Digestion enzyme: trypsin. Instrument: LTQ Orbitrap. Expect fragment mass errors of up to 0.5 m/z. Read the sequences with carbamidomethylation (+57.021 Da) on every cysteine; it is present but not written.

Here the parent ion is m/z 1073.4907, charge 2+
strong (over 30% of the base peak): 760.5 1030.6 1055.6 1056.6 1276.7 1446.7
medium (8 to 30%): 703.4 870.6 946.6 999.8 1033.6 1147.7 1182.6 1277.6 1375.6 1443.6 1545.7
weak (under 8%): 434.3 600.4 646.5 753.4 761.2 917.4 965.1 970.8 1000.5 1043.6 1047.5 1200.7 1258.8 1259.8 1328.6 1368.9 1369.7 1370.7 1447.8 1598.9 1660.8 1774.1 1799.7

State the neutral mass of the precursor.
2144.967 Da, i.e. (m/z − 1.00728) × 2.

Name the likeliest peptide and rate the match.
WDALDVAVENSWGGPDSAEK, probability 99%

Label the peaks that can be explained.
* 434.3 = y4
* 646.5 = y6
* 703.4 = y7
* 753.4 = b7-H2O
* 760.5 = y8
* 870.6 = b8
* 946.6 = y9
* 999.8 = b9
* 1033.6 = y10
* 1147.7 = y11
* 1182.6 = b11-H2O
* 1200.7 = b11
* 1258.8 = y12-H2O
* 1259.8 = y12-H2O isotope
* 1276.7 = y12
* 1277.6 = y12 isotope
* 1369.7 = b12-NH3
* 1375.6 = y13
* 1443.6 = b13
* 1446.7 = y14
* 1447.8 = y14 isotope
* 1545.7 = y15
* 1660.8 = y16
* 1774.1 = y17
* 1799.7 = b17

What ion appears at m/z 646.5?
The identity of the m/z 646.5 peak is y6: the last 6 residues (PDSAEK), charge 1+.

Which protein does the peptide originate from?
Pre-rRNA-processing protein TSR2 (TSR2, Q06672), residues 43 to 62.

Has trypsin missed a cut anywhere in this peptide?
None were missed.